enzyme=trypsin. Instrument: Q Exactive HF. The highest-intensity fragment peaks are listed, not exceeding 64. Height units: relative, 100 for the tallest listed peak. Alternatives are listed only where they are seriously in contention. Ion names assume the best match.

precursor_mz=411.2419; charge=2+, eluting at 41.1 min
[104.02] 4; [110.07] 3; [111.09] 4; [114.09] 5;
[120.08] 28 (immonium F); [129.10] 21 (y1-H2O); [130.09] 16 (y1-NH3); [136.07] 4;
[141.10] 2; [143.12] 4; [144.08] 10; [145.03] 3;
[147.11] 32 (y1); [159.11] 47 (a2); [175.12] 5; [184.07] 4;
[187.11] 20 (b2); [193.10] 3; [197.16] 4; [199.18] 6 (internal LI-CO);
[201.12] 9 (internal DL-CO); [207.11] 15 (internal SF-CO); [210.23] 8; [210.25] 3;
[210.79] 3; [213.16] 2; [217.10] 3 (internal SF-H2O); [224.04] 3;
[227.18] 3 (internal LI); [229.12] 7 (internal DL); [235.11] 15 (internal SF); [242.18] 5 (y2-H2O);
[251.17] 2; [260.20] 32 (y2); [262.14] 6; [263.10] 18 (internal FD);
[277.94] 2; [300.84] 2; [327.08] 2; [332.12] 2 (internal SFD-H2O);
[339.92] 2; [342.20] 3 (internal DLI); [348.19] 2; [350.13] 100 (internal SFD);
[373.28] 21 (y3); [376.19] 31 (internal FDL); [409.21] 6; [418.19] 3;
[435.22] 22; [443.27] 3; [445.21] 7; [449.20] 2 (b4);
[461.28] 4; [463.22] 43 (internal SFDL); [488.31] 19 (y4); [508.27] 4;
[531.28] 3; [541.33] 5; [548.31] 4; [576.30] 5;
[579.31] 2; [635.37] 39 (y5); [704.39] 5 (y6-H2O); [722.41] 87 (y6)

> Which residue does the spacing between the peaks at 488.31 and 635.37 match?
The spacing of 147.06 matches phenylalanine (F), whose residue mass is 147.07.

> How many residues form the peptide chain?
It has 7 residues.

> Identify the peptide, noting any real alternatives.
VSFDLIK, near certain, 99%

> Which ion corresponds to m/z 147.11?
m/z 147.11 = y1; the last residue (K), charge 1+.

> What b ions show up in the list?
b2 and b4.

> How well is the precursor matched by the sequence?
m/z calculated: 411.2420. Resulting error: -0.3 ppm.